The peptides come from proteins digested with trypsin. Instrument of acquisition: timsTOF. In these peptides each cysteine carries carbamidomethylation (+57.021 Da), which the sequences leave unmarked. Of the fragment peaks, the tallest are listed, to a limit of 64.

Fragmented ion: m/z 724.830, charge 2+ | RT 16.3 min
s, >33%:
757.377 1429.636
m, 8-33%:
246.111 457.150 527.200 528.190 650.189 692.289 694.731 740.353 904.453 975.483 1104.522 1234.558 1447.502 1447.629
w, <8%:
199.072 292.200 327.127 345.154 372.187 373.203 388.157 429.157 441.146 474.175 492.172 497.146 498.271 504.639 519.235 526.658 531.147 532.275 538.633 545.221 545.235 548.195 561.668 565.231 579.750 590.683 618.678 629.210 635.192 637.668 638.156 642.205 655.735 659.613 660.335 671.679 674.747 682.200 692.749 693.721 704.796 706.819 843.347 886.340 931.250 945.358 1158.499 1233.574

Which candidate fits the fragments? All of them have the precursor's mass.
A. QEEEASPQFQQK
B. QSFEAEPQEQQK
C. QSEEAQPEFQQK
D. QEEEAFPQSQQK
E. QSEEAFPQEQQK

Best fit: E
Ion matches (b and y): 0 for A, 5 for B, 6 for C, 0 for D and 10 for E.

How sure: 0.99
Fragment ions: b2-NH3 199.07 | b3-H2O 327.13 | b4-NH3 457.15 | b4 474.18 | b5-H2O 527.20 | b5-NH3 528.19 | y4 532.28 | b5 545.22 | y5 660.34 | b6 692.29 | y6-NH3 740.35 | y6 757.38 | y7 904.45 | y8 975.48 | y9 1104.52 | y10 1233.57